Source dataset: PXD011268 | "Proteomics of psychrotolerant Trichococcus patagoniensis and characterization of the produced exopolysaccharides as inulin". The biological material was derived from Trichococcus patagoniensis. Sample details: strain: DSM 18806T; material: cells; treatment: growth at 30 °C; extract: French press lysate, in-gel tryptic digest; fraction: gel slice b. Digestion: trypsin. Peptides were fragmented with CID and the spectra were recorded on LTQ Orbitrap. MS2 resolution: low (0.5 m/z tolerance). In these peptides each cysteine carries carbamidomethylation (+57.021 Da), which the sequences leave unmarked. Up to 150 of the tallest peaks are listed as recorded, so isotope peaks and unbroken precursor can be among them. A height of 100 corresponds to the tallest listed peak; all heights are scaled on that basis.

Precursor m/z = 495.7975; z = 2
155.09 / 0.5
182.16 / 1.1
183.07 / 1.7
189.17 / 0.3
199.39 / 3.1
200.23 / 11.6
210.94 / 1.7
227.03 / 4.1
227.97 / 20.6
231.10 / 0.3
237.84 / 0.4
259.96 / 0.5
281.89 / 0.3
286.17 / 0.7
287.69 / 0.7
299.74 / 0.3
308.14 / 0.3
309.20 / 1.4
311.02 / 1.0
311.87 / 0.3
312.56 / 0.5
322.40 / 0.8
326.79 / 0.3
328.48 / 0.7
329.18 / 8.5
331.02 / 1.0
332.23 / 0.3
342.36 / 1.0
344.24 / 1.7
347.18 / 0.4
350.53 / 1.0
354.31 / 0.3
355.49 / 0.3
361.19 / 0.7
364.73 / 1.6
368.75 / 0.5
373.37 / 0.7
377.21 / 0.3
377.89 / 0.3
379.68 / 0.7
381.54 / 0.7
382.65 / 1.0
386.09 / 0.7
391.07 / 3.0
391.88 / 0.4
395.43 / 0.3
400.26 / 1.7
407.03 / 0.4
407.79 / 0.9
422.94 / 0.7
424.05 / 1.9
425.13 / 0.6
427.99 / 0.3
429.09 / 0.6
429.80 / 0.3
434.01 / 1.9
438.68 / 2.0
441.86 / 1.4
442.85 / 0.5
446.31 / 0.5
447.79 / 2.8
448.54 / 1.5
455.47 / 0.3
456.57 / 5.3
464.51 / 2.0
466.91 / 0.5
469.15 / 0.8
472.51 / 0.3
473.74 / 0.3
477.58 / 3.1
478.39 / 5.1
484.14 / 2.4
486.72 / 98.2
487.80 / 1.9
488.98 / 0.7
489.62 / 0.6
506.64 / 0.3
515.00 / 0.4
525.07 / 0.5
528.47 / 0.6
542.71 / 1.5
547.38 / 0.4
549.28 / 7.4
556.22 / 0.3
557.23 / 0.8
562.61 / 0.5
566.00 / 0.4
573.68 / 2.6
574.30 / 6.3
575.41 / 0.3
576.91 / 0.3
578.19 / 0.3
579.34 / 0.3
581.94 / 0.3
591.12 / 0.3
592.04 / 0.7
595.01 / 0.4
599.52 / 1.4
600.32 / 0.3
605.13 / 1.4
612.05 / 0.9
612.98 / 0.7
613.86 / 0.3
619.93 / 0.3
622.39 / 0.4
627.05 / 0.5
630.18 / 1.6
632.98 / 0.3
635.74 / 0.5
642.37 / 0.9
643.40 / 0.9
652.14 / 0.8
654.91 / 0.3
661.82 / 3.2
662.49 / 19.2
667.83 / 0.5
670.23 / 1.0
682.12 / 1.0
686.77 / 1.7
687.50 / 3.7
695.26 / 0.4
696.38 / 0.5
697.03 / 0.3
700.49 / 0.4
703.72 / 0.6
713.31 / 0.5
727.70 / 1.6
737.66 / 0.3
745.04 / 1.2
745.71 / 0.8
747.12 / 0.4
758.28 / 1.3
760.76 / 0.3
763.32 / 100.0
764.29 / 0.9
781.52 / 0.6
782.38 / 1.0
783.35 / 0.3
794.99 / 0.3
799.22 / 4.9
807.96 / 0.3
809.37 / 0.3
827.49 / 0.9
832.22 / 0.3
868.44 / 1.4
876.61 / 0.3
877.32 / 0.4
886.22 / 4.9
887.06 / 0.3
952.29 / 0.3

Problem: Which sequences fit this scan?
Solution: NLTLTSTLK (prob. 99%)

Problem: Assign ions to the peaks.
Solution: 200.23 a2 | 227.97 b2 | 329.18 b3 | 486.72 p-H2O(2+) | 549.28 y5 | 662.49 y6 | 763.32 y7 | 764.29 y7+i